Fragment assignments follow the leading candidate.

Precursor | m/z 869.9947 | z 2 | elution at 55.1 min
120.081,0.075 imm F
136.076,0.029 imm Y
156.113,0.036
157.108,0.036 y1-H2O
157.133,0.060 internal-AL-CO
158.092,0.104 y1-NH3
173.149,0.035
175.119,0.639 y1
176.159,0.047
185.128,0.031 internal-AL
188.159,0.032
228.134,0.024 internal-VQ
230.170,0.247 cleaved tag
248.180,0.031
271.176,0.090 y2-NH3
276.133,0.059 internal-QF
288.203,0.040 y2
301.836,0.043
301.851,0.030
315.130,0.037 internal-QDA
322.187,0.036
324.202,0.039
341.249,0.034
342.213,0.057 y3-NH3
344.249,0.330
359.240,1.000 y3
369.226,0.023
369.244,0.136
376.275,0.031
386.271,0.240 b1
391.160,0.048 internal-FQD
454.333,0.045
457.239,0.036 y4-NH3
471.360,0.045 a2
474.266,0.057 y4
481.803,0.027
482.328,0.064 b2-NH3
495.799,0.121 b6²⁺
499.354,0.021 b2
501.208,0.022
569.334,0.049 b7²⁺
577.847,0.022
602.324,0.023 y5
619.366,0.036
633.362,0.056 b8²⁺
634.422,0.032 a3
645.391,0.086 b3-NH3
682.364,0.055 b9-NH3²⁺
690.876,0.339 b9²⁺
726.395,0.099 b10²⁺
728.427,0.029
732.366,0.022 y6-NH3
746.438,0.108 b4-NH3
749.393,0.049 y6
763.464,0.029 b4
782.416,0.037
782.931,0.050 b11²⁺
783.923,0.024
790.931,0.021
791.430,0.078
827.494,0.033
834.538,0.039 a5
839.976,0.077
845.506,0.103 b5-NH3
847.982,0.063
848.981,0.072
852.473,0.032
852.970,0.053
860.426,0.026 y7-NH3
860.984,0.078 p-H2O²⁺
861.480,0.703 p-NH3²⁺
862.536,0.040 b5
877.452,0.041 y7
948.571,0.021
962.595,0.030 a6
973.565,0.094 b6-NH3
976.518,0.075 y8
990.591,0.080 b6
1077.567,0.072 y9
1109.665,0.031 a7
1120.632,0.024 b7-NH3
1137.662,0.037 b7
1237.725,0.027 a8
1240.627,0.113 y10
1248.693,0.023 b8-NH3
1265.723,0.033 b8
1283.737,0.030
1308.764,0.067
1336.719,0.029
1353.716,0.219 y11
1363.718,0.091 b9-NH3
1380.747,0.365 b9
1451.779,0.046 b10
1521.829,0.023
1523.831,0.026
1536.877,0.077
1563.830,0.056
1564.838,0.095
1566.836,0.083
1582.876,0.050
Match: [TMT6plex]-RLYTVQFQDALR [0.99]
Modifications: a TMT 6/10/11-plex tag on the N-terminus
Formula: C76[13C]4H128N21[15N]O21
Intensity explained: 76%
Bond coverage: 11 of 11
Measured neutral mass: 1737.975 Da
Cleavage: one end was not made by the enzyme

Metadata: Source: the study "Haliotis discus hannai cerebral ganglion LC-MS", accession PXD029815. This one is from Haliotis discus hannai. Experimental condition: run type: fraction series; material: cerebral ganglion; time of day: 00:00 (group D) and 12:00 (group L) mixed in TMT set. Digestion was done with trypsin. Acquisition details: instrument LTQ FT, fragmentation HCD.